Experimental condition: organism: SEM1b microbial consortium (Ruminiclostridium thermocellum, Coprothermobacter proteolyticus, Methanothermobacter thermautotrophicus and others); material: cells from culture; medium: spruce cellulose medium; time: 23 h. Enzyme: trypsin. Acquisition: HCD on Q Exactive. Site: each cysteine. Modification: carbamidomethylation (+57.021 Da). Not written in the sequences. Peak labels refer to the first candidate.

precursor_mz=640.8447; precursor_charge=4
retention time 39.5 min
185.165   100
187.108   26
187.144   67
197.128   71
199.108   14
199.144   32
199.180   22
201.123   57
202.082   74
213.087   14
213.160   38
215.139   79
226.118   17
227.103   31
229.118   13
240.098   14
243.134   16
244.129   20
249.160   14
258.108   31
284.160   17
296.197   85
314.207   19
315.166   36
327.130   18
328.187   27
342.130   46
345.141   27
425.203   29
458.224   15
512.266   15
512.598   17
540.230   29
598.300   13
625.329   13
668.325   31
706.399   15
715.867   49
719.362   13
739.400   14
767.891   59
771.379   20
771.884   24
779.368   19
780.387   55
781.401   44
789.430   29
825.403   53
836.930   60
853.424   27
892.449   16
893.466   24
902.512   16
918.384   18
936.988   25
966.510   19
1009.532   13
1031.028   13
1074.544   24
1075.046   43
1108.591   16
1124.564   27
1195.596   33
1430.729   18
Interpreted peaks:
mz,ion
425.20,y3
540.23,y4
668.33,y5
781.40,y6
1108.59,y9
1430.73,y13
715.87,y13^2
780.39,y14^2
836.93,y15^2
893.47,y16^2
936.99,y17^2
1031.03,y19^2
1074.54,y20^2
215.14,b2
314.21,b3
771.38,y14-18^2
197.13,b2-18
296.20,b3-18
187.14,a2
328.19,internal DVI
771.88,y14-18^2 isotope
1075.05,y20^2 isotope
Possible peptides:
1. LTVVSSTSIIEGGAHDVILKDKDY 99%
Formula: C113H186N28O39
Calculated mass: 2559.3432 Da
Precursor mass error: +2.5 ppm
Protein: IMP dehydrogenase (Cthe_0681, A3DD87)
Organism: Acetivibrio thermocellus
Precursor neutral mass: 2559.350 Da
Residues whose order the peaks leave open: L1-T2, S6-T7, G12-H15, D16-I18, K22-Y24